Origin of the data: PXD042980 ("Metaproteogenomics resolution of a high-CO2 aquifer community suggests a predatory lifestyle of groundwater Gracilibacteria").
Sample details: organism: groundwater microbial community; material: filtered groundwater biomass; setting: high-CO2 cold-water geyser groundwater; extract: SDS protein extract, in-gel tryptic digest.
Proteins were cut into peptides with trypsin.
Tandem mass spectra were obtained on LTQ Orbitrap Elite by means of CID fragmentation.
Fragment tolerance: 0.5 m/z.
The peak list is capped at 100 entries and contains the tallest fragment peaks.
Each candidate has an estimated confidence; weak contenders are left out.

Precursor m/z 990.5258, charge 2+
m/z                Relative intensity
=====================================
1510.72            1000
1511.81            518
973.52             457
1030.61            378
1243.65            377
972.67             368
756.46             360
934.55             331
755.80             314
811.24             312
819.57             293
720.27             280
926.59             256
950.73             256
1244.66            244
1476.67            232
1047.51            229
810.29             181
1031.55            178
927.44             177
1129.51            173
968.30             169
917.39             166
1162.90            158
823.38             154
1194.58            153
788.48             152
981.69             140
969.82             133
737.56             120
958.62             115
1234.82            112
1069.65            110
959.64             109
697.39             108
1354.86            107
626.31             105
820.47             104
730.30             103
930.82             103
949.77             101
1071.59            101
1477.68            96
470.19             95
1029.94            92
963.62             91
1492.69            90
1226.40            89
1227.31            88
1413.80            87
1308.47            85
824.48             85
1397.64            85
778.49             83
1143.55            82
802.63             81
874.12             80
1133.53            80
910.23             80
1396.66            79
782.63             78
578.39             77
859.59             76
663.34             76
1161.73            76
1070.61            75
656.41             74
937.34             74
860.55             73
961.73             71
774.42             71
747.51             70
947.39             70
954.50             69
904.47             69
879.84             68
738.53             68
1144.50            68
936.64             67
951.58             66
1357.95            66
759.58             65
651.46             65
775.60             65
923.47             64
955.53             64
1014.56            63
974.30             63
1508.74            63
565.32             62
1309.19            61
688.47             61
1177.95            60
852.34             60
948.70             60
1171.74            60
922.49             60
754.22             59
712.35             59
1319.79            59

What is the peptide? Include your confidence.
1. VLEQPGLNVGYLAYNTTK - very high

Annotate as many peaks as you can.
b4 at 470.19, y10++ at 565.32, y5 at 626.31, y6 at 697.39, b7-NH3 at 720.27, b7 at 737.56, b7 iso1 at 738.53, y14++ at 755.80, y7 at 810.29, a8 at 823.38, b9 at 950.73, b9 iso1 at 951.58, y8 at 973.52, prec-H2O++ at 981.69, y9 at 1030.61, y9 iso1 at 1031.55, y10 at 1129.51, y11 at 1243.65, y11 iso1 at 1244.66, b13 at 1354.86, y13-NH3 at 1396.66, y13-NH3 iso1 at 1397.64, y13 at 1413.80, y14 at 1510.72, y14 iso1 at 1511.81

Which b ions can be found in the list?
b4, b7, b9 and b13.

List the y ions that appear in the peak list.
y5, y6, y7, y8, y9, y10, y11, y13 and y14.